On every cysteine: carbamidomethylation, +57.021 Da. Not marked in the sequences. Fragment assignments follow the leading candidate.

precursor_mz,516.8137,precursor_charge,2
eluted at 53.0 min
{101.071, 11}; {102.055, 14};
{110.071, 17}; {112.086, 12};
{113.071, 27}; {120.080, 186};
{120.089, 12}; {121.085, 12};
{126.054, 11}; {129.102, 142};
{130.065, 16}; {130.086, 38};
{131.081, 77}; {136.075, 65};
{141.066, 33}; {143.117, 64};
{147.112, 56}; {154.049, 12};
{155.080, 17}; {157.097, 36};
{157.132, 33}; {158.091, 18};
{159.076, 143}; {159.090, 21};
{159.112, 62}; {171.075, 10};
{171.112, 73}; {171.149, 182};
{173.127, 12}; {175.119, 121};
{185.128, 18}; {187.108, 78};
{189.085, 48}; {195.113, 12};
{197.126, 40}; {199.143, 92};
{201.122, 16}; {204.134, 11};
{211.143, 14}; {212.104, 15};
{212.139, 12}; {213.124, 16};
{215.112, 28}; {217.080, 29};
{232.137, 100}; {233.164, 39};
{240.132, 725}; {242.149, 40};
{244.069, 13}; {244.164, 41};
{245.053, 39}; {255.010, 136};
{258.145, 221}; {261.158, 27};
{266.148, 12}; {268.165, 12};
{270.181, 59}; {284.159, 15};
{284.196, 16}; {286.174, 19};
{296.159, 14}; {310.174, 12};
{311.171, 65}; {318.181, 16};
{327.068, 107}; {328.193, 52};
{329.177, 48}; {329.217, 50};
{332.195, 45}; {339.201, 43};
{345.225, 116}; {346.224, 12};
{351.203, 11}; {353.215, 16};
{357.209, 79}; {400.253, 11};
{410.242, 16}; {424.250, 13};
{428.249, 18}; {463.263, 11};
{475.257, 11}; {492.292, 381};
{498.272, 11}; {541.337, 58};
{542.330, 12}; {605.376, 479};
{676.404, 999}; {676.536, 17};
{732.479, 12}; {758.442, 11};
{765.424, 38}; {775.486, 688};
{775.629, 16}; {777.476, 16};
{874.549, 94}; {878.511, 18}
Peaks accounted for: 112.086 immonium R-NH3; 120.080 immonium F; 121.085 immonium F isotope; 131.081 a2; 141.066 b2-H2O; 143.117 int. VA-CO; 157.132 int. AL-CO; 158.091 y1-NH3; 159.076 b2; 159.112 int. SV-CO; 171.112 int. VA; 171.149 int. VV-CO; 175.119 y1; 185.128 int. AL; 187.108 int. SV; 199.143 int. VV; 215.112 y2-NH3; 232.137 y2; 233.164 int. LF-CO; 240.132 b3-H2O; 258.145 b3; 261.158 int. LF; 268.165 int. SVV-H2O; 270.181 int. VVA; 284.196 int. VAL; 286.174 int. SVV; 318.181 int. FLG; 328.193 y3-NH3; 329.217 a4; 332.195 int. ALF; 339.201 b4-H2O; 345.225 y3; 357.209 b4; 400.253 a5; 410.242 b5-H2O; 428.249 b5; 475.257 y4-NH3; 492.292 y4; 541.337 b6; 605.376 y5; 676.404 y6; 758.442 y7-NH3; 775.486 y7; 874.549 y8
Top candidate: ASVVALFLGR (0.99)
Modified residues: none
Precursor error: +0.1 ppm
Share of listed intensity explained: 79%
Bonds covered: 8 of 9
Observed mass: 1031.613 Da

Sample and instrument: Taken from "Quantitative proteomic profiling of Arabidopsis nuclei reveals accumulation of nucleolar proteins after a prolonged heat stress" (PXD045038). The biological source of the sample is Arabidopsis thaliana. The peptides come from proteins digested with trypsin. Mass spectrometer: Q Exactive Plus.